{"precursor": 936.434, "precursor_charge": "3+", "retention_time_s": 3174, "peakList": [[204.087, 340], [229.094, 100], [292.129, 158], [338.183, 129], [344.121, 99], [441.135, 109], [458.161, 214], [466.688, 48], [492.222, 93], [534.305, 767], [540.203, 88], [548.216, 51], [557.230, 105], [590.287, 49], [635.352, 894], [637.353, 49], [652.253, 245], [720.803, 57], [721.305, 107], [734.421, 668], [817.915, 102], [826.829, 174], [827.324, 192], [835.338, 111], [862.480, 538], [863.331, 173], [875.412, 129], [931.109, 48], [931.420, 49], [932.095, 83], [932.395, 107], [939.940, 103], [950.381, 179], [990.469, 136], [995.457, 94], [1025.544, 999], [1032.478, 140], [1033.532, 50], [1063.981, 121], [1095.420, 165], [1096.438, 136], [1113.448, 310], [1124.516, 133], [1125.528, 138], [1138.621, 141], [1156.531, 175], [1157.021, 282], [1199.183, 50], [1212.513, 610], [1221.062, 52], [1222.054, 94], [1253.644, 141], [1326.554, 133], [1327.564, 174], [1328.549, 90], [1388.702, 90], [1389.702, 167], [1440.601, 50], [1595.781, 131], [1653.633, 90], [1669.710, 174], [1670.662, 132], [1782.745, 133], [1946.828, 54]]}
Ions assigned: y2 +YR 338.183, y4 +PV 534.305, y5 +T 635.352, y6 +V 734.421, y7 +Q 862.480, y8 +Y 1025.544, y9 +I 1138.621, y10 +D 1253.644, y13 +NNN 1595.781, b5 492.222, b6 +C[Carbamidomethyl] 652.253, b9 +PNS 950.381, b10 +Y 1113.448, b10^2+ 557.230, b11 +V 1212.513, b12 +N 1326.554, b13 +N 1440.601, b13^2+ 720.803, b15^2+ +ND 835.338, b16 +I 1782.745, b9-18^2+ 466.688, b10-18^2+ 548.216, b15-17^2+ 826.829, internal NN 229.094, internal YQ 292.129, internal NND 344.121, internal NNND 458.161, b15-17^2+ 13C 827.324, b12 13C 1327.564
Ranked matches:
  [Gln->pyro-Glu]-QATAHC[Carbamidomethyl]PNSYVNNNDIYQVTPVYR, secure
Formula: C122H179N35O40S
Theoretical neutral mass: 2806.2769 Da
Explained intensity: 65%
Cleavages seen: 15 of 23
Source protein: Tubulointerstitial nephritis antigen-like (TINAGL1, Q9GZM7)
Position in protein: 322-345
Neutral mass: 2806.280 Da
Stretches of unproven order: Q1-H5, P7-S9, P21-V22, Y23-R24

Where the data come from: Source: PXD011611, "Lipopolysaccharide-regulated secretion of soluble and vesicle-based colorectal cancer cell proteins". Derived from Homo sapiens. Sample conditions: health: colorectal cancer. Cleaved with trypsin. Instrument and fragmentation method: Q Exactive, HCD.